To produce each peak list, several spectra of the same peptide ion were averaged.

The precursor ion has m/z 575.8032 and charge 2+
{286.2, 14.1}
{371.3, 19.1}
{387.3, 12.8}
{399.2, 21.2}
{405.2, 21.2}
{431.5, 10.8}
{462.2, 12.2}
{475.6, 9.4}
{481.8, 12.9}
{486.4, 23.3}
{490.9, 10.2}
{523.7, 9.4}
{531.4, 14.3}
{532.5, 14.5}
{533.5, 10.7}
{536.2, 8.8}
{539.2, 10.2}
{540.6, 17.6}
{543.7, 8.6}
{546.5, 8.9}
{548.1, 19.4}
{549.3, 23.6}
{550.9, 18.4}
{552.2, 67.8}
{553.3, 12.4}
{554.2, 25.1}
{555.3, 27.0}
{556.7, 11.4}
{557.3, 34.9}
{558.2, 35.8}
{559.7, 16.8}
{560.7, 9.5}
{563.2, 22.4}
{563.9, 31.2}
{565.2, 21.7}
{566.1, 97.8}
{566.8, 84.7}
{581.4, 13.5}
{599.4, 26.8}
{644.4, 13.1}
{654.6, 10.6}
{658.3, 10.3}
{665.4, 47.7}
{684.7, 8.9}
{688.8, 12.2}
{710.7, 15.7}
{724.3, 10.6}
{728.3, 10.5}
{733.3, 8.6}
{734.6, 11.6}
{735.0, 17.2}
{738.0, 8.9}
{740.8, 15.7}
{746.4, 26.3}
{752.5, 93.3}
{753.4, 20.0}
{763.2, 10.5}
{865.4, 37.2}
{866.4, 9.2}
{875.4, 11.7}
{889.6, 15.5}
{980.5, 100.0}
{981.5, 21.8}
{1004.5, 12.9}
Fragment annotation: b3 = 286.2, a4 = 371.3, b4 = 399.2, y3 = 405.2, b5 = 486.4, y8++ = 490.9, y4 = 552.2, y4 isotope = 553.3, prec-H2O++ = 566.8, b6-H2O = 581.4, b6 = 599.4, y5 = 665.4, b7 = 746.4, y6 = 752.5, y6 isotope = 753.4, y7 = 865.4, y7 isotope = 866.4, b8 = 875.4, y8 = 980.5, y8 isotope = 981.5, b9 = 1004.5
Top hit: GIDLSLFEEK
Match probability: 99%
Modifications: none | Chemical formula: C52H83N11O18 | Explained intensity: 49% | Protein: Spindle assembly checkpoint serine/threonine-protein kinase bub1 (bub1, O94751) | Position in protein: 904-913

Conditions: Biological source: Schizosaccharomyces pombe. Method used for fragmentation: CID. Expect fragment mass errors of up to 0.5 m/z.